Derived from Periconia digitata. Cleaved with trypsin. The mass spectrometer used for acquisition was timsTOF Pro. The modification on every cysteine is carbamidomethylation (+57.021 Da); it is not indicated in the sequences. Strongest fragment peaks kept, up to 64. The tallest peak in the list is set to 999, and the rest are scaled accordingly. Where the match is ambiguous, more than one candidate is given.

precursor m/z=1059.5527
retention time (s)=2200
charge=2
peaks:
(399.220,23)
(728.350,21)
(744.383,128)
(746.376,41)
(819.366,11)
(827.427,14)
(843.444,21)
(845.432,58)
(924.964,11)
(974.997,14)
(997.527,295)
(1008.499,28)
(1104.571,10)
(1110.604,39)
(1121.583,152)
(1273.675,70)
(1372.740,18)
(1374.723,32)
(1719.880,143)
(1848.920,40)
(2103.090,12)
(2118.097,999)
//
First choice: GIVEPSYVYLPGVPGGDSIAK (confidence 0.90)
Mods: none; Monoisotopic mass: 2117.1045 Da; Precursor mass error: -6.4 ppm; Matched intensity: 98%; Species: Periconia digitata
Fragment annotation:
ion	m/z
b4	399.22
b7-H2O	728.35
y8	744.38
b7	746.38
b8-H2O	827.43
y9	843.44
b8	845.43
y18(2+)	924.96
y11	997.53
b9	1008.50
y12	1110.60
b10	1121.58
y13	1273.68
y14	1372.74
b13	1374.72
y17	1719.88
y18	1848.92
precursor	2118.10